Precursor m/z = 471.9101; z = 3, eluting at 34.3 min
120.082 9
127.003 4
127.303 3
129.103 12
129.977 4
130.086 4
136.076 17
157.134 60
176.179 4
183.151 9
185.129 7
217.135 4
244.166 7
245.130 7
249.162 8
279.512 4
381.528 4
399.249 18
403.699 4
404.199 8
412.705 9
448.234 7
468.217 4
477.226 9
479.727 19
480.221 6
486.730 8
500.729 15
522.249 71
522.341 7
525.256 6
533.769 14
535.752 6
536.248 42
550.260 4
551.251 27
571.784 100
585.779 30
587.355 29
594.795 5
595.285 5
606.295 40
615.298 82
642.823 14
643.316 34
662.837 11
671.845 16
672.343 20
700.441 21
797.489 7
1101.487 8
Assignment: AIYIEFPQAVPK with a calcium ion in place of two protons (+37.947 Da) (unlocalised)
Probability correct: 0.35
Assignments: 120.08: Imm-F; 129.10: y1-H2O; 130.09: y1-NH3; 136.08: Imm-Y; 157.13: a2; 185.13: b2; 244.17: y2; 448.23: y11+++; 468.22: y8-H2O++; 477.23: y8++; 525.26: y9-NH3++; 533.77: y9++; 606.30: y10-H2O++; 615.30: y10++; 662.84: y11-H2O++; 671.85: y11++; 672.34: y11++ 13C

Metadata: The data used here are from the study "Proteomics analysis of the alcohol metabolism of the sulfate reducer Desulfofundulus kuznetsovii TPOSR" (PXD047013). Sample: Desulfofundulus sp. TPOSR. Recorded for this sample: strain: TPOSR (DSM 110707); genome: GCF_011393055.1; material: cells; treatment: lactate (20 mM) as electron donor; time: mid-exponential phase. The enzyme used for digestion was trypsin. Precursors were fragmented using HCD; instrument: Orbitrap Exploris 480.